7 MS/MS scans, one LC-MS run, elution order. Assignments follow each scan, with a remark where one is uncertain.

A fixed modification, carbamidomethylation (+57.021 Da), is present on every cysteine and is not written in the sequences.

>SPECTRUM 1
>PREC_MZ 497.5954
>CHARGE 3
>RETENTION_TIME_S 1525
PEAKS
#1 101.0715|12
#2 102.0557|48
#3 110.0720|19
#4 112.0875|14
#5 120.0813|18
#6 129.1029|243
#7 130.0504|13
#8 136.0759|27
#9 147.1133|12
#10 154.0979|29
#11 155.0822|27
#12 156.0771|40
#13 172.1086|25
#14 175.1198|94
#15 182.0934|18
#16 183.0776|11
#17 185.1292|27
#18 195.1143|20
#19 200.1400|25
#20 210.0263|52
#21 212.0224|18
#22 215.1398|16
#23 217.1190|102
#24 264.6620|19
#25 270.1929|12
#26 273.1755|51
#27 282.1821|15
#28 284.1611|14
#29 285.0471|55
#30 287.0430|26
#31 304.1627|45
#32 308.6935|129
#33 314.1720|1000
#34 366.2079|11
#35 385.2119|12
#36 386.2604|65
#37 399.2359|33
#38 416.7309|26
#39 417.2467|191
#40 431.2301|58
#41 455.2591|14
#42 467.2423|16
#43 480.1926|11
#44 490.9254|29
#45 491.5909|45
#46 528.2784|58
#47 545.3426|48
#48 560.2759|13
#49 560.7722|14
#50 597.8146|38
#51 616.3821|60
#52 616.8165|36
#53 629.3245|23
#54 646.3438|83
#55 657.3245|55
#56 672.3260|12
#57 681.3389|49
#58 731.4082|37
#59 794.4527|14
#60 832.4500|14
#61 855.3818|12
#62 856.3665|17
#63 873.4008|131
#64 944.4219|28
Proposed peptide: RLEEETDAKIER picked at isotope +2, probability 99%
Source protein: V-type proton ATPase subunit G (AXG93_1988s1240, A0A176VVJ0); Protein's organism: Marchantia polymorpha
Labelled peaks:
102.0557: E immonium
112.0875: R-NH3 immonium
175.1198: y_1
264.6620: y_4-NH3++
270.1929: b_2
273.1755: y_4++
304.1627: y_2
308.6935: y_5++
366.2079: y_6++
399.2359: b_3
416.7309: y_7++
417.2467: y_3
490.9254: parent-H2O+++
528.2784: b_4
545.3426: y_4
616.3821: y_5
629.3245: a_5
657.3245: b_5
731.4082: y_6
832.4500: y_7
855.3818: b_7-H2O
856.3665: b_7-NH3
873.4008: b_7

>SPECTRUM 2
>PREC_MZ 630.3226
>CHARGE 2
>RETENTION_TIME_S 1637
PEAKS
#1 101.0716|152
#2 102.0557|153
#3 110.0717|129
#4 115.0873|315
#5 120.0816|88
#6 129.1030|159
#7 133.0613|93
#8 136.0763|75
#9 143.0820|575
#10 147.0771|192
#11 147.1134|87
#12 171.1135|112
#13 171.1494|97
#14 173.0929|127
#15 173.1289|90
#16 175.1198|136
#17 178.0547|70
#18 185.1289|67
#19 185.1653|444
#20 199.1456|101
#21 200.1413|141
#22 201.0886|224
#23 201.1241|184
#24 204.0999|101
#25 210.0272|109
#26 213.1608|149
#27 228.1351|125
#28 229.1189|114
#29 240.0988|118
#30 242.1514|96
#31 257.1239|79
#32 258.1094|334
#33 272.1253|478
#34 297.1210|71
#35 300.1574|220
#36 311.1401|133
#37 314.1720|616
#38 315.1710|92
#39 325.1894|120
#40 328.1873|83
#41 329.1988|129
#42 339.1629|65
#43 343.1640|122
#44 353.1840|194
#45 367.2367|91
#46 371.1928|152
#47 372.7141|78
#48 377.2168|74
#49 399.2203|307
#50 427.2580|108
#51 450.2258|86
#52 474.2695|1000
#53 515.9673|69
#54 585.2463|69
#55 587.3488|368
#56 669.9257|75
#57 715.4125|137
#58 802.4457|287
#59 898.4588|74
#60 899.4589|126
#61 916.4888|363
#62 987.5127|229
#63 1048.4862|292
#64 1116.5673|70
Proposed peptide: AAEANSQLPTTR picked at isotope +1, probability 99%
Source protein: Peroxidase (AXG93_1054s1620, A0A176WPC6); Protein's organism: Marchantia polymorpha
Labelled peaks:
101.0716: Q immonium
102.0557: E immonium
115.0873: a_2
143.0820: b_2
175.1198: y_1
272.1253: b_3
300.1574: PTT internal
343.1640: b_4
377.2168: y_3
474.2695: y_4
587.3488: y_5
715.4125: y_6
802.4457: y_7
899.4589: y_8-NH3
916.4888: y_8
1116.5673: y_10

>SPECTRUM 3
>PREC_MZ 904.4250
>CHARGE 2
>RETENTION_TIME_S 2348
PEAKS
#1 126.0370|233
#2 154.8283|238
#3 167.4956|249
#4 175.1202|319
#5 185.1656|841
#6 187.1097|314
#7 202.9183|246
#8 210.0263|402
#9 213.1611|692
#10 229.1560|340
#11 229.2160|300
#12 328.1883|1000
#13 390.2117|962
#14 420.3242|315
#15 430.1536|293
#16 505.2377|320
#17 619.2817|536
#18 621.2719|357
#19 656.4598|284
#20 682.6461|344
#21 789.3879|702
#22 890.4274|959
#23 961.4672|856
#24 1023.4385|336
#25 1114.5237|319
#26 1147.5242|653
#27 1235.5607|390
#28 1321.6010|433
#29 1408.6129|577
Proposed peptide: LVDASSSGEATGINDGASR picked at isotope +1, probability 99%
Labelled peaks:
175.1202: y_1
185.1656: a_2
213.1611: b_2
328.1883: b_3
390.2117: y_4
505.2377: y_5
619.2817: y_6
789.3879: y_8
890.4274: y_9
961.4672: y_10
1147.5242: y_12
1321.6010: y_14
1408.6129: y_15

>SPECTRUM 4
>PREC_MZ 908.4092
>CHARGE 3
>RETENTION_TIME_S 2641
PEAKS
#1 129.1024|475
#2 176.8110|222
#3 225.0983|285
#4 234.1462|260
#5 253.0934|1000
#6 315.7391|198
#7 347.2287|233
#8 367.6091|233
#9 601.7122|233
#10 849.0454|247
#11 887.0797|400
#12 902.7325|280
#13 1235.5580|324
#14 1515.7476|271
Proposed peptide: DHSNAELADSSSSKPDNLM(ox)GSTDLSK picked at isotope +1, probability 60%; else something unlisted, probability 40%
Labelled peaks:
129.1024: y_1-H2O
225.0983: a_2
234.1462: y_2
253.0934: b_2
347.2287: y_3
1235.5580: y_24++

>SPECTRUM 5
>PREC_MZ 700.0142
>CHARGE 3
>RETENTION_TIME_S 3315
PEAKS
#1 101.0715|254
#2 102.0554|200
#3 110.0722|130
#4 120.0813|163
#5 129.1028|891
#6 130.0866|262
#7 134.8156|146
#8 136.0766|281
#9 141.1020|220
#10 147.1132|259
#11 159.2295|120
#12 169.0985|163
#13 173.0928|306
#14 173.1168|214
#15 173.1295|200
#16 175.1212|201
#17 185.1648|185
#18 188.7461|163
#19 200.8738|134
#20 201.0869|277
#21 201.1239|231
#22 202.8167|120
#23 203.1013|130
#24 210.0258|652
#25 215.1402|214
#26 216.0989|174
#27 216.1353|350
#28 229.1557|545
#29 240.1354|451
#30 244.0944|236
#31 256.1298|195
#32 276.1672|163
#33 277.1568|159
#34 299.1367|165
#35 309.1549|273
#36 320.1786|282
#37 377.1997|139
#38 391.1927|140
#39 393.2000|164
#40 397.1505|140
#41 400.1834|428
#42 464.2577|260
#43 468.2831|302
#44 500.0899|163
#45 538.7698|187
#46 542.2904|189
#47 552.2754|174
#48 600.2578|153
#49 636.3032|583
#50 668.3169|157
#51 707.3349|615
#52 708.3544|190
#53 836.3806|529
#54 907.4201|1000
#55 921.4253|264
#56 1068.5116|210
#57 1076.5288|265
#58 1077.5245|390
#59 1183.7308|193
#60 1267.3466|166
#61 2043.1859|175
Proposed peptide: SKPASAPPPADGIAEAGDMSVK picked at isotope +2, probability 90%
Labelled peaks:
102.0554: E immonium
129.1028: y_1-H2O
130.0866: y_1-NH3
147.1132: y_1
216.1353: b_2
229.1557: y_2-NH3
244.0944: ADG internal
256.1298: PAS internal
320.1786: b_7++
464.2577: y_4
538.7698: b_12++
542.2904: b_6
636.3032: y_6
707.3349: y_7
836.3806: y_8
907.4201: y_9
1076.5288: b_12
1077.5245: y_11

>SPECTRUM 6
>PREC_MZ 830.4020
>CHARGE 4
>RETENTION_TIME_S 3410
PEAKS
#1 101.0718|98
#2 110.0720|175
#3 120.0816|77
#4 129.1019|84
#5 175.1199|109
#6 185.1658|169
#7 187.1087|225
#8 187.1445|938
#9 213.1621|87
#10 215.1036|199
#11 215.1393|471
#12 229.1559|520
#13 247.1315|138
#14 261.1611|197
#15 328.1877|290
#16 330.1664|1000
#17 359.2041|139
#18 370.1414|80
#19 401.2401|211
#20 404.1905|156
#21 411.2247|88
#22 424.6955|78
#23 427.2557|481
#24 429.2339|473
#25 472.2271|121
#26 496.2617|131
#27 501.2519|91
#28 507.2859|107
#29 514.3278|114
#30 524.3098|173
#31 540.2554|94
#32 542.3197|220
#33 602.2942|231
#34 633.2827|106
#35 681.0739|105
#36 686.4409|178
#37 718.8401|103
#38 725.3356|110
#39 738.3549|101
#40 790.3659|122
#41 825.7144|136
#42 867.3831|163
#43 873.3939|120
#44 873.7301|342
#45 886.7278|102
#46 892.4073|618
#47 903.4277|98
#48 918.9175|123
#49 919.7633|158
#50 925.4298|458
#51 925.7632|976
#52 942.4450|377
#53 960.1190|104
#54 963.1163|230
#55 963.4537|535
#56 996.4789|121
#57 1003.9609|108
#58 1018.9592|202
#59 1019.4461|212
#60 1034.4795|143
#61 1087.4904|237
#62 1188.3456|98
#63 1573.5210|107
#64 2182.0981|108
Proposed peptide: TLDVLVGGSATQHGGSNAAGSVAGEHPYGEHPSR picked at isotope +3, probability 90%
Source protein: RRM domain-containing protein (AXG93_4324s1470, A0A176W012); Protein's organism: Marchantia polymorpha
Labelled peaks:
101.0718: Q immonium
110.0720: H immonium
175.1199: y_1
185.1658: VL-CO internal
187.1087: SV internal
187.1445: a_2
213.1621: VL internal
215.1036: DV internal
215.1393: b_2
328.1877: LDV internal
330.1664: b_3
359.2041: y_3
401.2401: a_4
411.2247: b_4-H2O
427.2557: DVLV internal
429.2339: b_4
496.2617: y_4
514.3278: a_5
524.3098: b_5-H2O
540.2554: y_9++
542.3197: b_5
633.2827: y_11++
725.3356: y_22+++
790.3659: y_15++
873.3939: y_27+++
873.7301: y_27+++ iso1
892.4073: y_28+++
925.4298: y_29+++
925.7632: y_29+++ iso1
942.4450: y_8
963.1163: y_30+++
963.4537: y_30+++ iso1
1018.9592: y_21++
1034.4795: y_32+++
1087.4904: y_22++

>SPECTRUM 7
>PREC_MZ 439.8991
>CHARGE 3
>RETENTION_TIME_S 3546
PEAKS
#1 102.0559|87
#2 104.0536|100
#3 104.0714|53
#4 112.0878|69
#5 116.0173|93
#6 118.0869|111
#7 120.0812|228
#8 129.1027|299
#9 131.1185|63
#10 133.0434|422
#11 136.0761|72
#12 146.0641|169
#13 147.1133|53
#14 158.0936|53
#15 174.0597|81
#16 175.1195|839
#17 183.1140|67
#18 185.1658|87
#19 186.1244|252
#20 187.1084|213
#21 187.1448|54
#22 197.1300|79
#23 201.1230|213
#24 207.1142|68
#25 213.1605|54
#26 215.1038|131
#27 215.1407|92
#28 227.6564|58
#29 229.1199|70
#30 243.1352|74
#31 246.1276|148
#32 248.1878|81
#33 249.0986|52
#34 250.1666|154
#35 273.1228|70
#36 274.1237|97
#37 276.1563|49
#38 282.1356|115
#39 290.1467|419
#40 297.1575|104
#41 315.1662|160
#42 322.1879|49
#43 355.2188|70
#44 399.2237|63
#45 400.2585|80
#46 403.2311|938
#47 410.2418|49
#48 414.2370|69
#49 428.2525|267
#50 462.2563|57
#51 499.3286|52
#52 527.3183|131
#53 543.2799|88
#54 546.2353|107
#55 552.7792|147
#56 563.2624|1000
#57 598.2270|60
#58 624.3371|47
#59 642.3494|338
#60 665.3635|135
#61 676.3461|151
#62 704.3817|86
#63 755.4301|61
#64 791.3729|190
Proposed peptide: GKEIVDLCLDR, probability 99%
Precursor mass error: -0.3 ppm
Labelled peaks:
102.0559: E immonium
112.0878: R-NH3 immonium
133.0434: C(cam) immonium
158.0936: y_1-NH3
175.1195: y_1
185.1658: IV-CO internal
186.1244: b_2
187.1084: VD-CO internal
201.1230: DL-CO internal
213.1605: IV internal
215.1038: VD internal
215.1407: EI-CO internal
229.1199: DL internal
243.1352: EI internal
246.1276: LC-CO internal
273.1228: y_2-NH3
274.1237: LC internal
282.1356: y_4++
290.1467: y_2
297.1575: b_3-H2O
315.1662: b_3
400.2585: a_4
403.2311: y_3
410.2418: b_4-H2O
428.2525: b_4
499.3286: a_5
527.3183: b_5
546.2353: y_4-NH3
563.2624: y_4
624.3371: b_6-H2O
642.3494: b_6
676.3461: y_5
755.4301: b_7
791.3729: y_6

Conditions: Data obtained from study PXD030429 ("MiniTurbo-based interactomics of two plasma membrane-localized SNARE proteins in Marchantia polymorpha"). Biological source: Marchantia polymorpha. Streptavidin or Myc-Trap pulldown, on-bead trypsin digestion, stage-tip desalting; nanoLC C18 (EASY-nLC) coupled to Q Exactive (Plus), DDA Top10/Top15 HCD. Digest: trypsin. The instrument in this experiment was Q Exactive; ions were fragmented by HCD.